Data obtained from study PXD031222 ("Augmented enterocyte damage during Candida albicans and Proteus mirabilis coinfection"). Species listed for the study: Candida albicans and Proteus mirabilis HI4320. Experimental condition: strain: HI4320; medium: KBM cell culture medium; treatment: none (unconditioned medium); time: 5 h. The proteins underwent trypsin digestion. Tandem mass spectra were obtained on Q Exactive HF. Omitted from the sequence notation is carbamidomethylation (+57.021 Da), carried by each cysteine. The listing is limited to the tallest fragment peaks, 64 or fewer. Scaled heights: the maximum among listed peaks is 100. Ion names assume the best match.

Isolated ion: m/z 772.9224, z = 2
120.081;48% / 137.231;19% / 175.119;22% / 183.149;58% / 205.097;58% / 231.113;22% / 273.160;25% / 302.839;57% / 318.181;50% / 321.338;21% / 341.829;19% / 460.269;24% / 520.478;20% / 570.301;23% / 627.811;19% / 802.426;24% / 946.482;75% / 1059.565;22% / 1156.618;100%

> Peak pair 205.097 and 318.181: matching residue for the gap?
The spacing of 113.084 matches leucine or isoleucine (L/I), whose residue mass is 113.084.

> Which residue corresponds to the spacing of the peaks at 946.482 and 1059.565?
The difference is 113.083, which corresponds to leucine or isoleucine (L/I), residue mass 113.084.

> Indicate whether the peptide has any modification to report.
No, nothing to report.

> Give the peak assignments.
* 175.12 = y1+ +R
* 460.27 = y3+ +VW
* 802.43 = y6+ +GWV
* 946.48 = y8+ +GS
* 1059.57 = y9+ +L
* 1156.62 = y10+ +P
* 205.10 = b2+ +FG
* 318.18 = b3+ +L
* 570.30 = y10-NH3++
* 120.08 = immonium F

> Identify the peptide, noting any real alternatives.
FGLAPLGSGWVVWR
ID confidence: near certain

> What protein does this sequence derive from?
Glutamate decarboxylase (gadB, B4EWN7, Proteus mirabilis), residues 272 to 285.

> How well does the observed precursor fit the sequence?
The calculated m/z comes out at 772.9223, for an error of +0.2 ppm.